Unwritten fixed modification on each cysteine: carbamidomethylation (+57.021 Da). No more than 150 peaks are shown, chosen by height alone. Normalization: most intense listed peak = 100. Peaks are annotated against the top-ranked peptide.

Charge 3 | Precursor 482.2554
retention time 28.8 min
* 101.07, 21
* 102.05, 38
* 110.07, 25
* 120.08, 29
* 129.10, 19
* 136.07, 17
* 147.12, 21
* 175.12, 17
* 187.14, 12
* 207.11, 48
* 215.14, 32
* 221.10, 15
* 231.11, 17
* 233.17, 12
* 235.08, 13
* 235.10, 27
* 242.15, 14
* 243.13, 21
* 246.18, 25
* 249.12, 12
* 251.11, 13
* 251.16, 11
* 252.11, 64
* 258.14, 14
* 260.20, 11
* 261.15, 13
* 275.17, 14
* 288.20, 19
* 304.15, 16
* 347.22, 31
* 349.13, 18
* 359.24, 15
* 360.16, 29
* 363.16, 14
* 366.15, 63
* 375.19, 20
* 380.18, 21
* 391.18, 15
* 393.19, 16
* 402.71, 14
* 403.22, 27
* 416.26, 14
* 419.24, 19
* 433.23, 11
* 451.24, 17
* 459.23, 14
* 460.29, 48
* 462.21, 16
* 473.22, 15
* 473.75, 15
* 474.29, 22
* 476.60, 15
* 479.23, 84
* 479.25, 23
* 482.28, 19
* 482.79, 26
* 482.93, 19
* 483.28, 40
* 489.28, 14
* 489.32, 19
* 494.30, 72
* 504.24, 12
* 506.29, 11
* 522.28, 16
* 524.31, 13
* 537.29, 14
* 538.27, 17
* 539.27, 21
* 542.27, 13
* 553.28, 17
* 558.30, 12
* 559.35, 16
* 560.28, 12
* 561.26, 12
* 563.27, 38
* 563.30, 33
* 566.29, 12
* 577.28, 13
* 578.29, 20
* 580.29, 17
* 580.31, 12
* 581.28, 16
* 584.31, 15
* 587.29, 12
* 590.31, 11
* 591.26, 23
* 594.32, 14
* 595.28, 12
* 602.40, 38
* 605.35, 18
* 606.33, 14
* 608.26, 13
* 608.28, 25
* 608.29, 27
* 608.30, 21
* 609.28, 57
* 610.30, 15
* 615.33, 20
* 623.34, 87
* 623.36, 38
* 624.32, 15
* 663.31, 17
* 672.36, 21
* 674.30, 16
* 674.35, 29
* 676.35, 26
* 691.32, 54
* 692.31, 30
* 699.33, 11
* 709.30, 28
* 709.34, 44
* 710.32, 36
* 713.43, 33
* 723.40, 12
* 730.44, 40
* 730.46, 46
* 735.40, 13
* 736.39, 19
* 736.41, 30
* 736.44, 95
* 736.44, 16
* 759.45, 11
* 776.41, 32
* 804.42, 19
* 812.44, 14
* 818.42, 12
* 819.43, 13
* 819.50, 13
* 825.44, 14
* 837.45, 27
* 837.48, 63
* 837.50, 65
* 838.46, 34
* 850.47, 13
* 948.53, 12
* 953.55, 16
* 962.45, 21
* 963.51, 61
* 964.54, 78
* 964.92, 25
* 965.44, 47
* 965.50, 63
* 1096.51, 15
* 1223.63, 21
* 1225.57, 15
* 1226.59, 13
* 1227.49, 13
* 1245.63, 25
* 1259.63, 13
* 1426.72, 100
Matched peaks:
ion	m/z
y_1	147.12
y_2	246.18
y_3	347.22
y_4	494.30
y_5	623.34
y_6	736.41
y_7	837.48
y_7(2+)	419.24
b_2	252.11
b_3	366.15
b_4	479.23
b_5	608.28
b_6	709.34
y_1-H2O	129.10
b_2-NH3	235.08
b_3-NH3	349.13
b_4-NH3	462.21
b_4-H2O(2+)	231.11
b_5-NH3	591.26
b_6-H2O	691.32
a_4	451.24
a_5	580.29
internal-ETLE	473.22
Imm-E	102.05
Imm-H	110.07
Imm-F	120.08
Possible identities: {"NHNIETLEFTVK": "confident"}
Monoisotopic mass: 1443.7358 Da | Bond coverage: 10 of 11

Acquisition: Sample: Schistosoma haematobium. Digested with trypsin. Note that the instrument was TripleTOF 5600.